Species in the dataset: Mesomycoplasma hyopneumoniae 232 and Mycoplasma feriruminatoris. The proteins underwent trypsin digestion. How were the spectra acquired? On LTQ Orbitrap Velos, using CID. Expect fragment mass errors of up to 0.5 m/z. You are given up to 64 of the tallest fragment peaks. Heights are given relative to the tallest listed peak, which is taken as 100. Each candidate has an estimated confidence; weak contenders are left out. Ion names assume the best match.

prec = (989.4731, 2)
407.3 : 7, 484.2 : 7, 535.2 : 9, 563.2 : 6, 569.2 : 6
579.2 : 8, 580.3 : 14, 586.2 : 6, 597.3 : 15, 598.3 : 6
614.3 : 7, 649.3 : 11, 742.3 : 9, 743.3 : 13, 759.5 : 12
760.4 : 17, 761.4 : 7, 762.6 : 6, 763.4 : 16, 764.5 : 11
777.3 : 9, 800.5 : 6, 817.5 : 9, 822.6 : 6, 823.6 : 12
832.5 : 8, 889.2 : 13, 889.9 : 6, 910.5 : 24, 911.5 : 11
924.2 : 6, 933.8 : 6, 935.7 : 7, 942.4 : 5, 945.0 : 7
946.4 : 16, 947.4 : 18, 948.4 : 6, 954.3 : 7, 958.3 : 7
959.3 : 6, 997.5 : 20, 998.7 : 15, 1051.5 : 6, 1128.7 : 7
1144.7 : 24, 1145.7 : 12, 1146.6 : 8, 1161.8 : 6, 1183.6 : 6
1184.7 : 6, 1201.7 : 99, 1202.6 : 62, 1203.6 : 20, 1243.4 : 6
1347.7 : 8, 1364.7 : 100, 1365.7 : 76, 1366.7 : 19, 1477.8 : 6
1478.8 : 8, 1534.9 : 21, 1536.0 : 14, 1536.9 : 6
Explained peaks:
- y3 +FLK, 407.3
- y4 +Q, 535.2
- y5 +N, 649.3
- y6 +N, 763.4
- y7 +F, 910.5
- y8 +S, 997.5
- y9 +F, 1144.7
- y10 +G, 1201.7
- y11 +Y, 1364.7
- y12 +I, 1477.8
- y13 +G, 1534.9
- y15 2+ +NQ, 889.2
- y16 2+ +N, 946.4
- b6, 614.3
- b7 +Y, 777.3
- y10-H2O, 1183.6
- y10-NH3, 1184.7
- y11-NH3, 1347.7
- b5-NH3, 484.2
- b6-NH3, 597.3
- b7-H2O, 759.5
- b7-NH3, 760.4
- b8-NH3, 817.5
- b10-NH3, 1051.5
- a6, 586.2
- b6-NH3 isotope, 598.3
- b7-NH3 isotope, 761.4
- y7 isotope, 911.5
- y8 isotope, 998.7
- y9 isotope, 1145.7
- y10 isotope, 1202.6
- y11 isotope, 1365.7
- y13 isotope, 1536.0
Best candidate: SNNQGIYGFSFNNQFLK, probability 99%
Mods: none; Measured neutral mass: 1976.932 Da